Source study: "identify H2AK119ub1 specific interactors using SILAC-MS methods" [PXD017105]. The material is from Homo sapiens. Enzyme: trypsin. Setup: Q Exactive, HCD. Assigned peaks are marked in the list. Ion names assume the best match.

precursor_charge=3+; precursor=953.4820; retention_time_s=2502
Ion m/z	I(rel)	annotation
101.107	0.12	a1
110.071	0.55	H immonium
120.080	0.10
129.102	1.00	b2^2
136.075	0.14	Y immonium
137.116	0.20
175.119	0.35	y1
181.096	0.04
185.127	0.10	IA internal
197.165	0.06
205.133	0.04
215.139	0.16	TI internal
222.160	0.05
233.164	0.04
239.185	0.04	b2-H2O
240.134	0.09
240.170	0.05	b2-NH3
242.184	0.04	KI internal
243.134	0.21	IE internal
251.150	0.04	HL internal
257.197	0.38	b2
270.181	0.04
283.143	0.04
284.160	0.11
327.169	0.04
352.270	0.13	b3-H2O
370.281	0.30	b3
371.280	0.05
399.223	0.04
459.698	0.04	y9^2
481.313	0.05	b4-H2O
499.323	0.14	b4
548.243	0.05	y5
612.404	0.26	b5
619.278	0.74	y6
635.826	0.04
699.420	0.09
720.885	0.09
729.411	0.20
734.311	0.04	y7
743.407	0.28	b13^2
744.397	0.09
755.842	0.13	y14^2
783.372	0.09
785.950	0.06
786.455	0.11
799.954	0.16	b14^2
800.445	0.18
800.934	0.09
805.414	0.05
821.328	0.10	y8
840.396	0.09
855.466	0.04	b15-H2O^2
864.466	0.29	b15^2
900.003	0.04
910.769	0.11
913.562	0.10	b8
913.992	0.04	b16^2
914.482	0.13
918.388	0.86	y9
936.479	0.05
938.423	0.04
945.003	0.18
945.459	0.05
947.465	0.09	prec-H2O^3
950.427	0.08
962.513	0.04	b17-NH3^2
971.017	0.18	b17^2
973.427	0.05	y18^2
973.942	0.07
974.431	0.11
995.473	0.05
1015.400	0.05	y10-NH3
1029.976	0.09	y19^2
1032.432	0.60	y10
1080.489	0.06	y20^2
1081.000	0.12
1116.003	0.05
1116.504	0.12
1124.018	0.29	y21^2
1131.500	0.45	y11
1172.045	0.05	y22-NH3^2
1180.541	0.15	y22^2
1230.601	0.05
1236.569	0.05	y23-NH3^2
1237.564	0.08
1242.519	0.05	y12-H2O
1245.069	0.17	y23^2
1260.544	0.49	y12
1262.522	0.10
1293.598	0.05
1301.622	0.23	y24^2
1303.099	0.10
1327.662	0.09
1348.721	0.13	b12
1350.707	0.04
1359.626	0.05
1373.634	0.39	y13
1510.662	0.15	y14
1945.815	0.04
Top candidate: KKIEISTIASNYHLEVNPSDAGNSDR
Estimated confidence: near certain
Elemental formula: C121H196N36O44
Calculated mass: 2857.4206 Da
Mass error: +1.2 ppm
Explained intensity: 73%
From protein: Replication factor C subunit 3 (RFC3, P40938)
Residues: 80-105
Neutral mass: 2857.424 Da